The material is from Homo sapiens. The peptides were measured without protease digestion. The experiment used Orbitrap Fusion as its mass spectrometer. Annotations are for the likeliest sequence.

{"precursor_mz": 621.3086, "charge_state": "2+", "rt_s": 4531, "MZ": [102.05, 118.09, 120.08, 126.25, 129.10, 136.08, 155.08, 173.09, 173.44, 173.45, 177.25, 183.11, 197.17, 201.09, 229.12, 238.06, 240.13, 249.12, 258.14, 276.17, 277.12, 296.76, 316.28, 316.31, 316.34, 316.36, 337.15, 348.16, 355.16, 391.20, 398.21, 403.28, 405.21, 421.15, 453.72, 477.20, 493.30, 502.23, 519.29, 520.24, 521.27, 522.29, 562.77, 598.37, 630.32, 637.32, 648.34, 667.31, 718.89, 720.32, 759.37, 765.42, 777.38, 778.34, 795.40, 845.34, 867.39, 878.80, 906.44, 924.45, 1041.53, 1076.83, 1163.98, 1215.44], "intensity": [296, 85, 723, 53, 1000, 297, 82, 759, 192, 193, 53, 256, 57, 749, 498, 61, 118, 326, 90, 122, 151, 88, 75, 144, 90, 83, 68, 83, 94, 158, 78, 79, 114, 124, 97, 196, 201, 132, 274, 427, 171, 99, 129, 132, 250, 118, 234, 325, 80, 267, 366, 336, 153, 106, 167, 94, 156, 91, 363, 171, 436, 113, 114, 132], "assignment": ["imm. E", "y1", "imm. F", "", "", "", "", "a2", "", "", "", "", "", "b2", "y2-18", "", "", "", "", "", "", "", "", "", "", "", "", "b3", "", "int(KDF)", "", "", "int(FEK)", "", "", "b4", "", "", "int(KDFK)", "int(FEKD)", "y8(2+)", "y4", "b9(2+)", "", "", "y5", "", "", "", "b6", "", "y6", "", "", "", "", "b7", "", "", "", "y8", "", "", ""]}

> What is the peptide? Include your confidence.
AEFEKDFKEV
Match probability: 99%

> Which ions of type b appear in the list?
b2, b3, b4, b6, b7 and b9.